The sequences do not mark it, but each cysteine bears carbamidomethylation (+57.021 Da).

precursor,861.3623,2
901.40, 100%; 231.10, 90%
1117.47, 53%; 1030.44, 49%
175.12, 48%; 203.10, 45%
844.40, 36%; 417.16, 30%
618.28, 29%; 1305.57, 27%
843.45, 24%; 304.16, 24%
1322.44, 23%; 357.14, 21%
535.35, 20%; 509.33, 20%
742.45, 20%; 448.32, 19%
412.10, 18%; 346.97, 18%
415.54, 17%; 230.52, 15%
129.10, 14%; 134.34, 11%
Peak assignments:
- 901.40: y8
- 231.10: b2
- 1117.47: y10
- 1030.44: y9
- 175.12: y1
- 203.10: a2
- 417.16: b4
- 618.28: y5
- 1305.57: y12
Top hit: TEADSTSEGPEDEAQR, probability 90%
Monoisotopic mass: 1720.7024 Da | Mass error: +4.5 ppm | Share of listed intensity explained: 61% | Backbone bonds with an ion: 7 of 15 | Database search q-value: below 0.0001 | From protein: Inverted formin-2 (Inf2, Q0GNC1) | Protein positions: 1168-1183 | Neutral mass: 1720.710 Da | Order taken from the database: T1-E2, A3-D4, S5-T6, G9-E11, D12-Q15

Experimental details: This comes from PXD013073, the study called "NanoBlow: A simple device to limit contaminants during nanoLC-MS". The biological material was derived from Mus musculus. Experimental condition: material: brain tryptic digest; dose: 100 ng peptide injected. The peptides result from digestion with trypsin. Instrument = Q Exactive; fragmentation = HCD.